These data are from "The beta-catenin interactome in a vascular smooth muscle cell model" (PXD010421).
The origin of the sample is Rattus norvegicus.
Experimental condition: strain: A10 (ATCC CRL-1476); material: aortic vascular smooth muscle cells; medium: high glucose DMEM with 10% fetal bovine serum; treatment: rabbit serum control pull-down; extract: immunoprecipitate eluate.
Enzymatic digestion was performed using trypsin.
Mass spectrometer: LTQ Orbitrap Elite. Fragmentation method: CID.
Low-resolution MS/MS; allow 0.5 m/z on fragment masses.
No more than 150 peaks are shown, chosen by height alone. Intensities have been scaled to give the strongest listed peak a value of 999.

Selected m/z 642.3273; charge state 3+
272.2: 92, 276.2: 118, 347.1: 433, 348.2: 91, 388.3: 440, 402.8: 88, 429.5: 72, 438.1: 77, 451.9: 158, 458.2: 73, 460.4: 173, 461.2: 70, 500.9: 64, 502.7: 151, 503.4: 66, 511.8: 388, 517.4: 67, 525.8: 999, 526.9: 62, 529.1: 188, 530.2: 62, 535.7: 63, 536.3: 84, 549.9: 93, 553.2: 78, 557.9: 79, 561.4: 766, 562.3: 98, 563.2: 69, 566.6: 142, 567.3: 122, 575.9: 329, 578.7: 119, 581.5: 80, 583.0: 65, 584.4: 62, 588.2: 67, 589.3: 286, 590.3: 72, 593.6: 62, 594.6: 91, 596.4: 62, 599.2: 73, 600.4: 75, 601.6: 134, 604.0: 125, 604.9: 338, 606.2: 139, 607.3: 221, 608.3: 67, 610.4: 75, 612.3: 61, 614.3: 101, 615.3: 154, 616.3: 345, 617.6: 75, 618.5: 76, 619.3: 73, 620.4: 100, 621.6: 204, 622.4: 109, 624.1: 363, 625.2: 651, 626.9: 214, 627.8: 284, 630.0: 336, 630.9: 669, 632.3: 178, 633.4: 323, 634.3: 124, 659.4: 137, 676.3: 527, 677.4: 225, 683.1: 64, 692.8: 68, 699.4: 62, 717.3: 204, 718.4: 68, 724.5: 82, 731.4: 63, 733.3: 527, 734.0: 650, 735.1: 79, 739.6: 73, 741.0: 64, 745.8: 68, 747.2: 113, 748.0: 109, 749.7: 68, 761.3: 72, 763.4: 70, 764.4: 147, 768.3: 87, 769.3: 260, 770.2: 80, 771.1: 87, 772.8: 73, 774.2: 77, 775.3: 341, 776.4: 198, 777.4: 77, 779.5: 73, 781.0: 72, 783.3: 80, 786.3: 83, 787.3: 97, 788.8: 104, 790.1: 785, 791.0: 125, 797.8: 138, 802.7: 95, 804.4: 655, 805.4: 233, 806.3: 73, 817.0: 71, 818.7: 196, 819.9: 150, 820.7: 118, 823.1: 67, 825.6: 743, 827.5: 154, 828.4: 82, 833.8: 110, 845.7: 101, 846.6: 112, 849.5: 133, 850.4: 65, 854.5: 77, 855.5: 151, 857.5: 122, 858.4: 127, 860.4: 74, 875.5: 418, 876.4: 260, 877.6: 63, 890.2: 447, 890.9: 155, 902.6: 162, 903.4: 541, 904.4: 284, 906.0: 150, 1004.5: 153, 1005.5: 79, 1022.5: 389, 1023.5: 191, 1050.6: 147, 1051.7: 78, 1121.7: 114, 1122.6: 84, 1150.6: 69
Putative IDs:
* ITGE(cam)AFVQFASQELAEK	possible, 50%
* (cam)-ITGEAFVQFASQELAEK	unlikely, 35%
The site of the modification is ambiguous.
Protein: Heterogeneous nuclear ribonucleoprotein F (Hnrnpf, Q794E4)
Organism: Rattus norvegicus
Neutral mass: 1923.960 Da
Peak annotations (top candidate): 272.2 b3; 276.2 y2; 347.1 y3; 402.8 y7 2+; 458.2 b4; 460.4 y4; 461.2 y4 M+1; 511.8 y9 2+; 525.8 b9 2+; 561.4 b10 2+; 575.9 y10 2+; 589.3 y5; 590.3 y5 M+1; 604.9 b11 2+; 625.2 y11 2+; 676.3 b6; 677.4 b6 M+1; 717.3 y6; 718.4 y6 M+1; 733.3 b13 2+; 775.3 b7; 776.4 b7 M+1; 786.3 y7-H2O; 787.3 y7-NH3; 790.1 b14 2+; 804.4 y7; 805.4 y7 M+1; 825.6 b15 2+; 827.5 y14 2+; 875.5 y8; 876.4 y8 M+1; 890.2 b16 2+; 903.4 b8; 904.4 b8 M+1; 1022.5 y9; 1023.5 y9 M+1; 1050.6 b9; 1051.7 b9 M+1; 1150.6 y10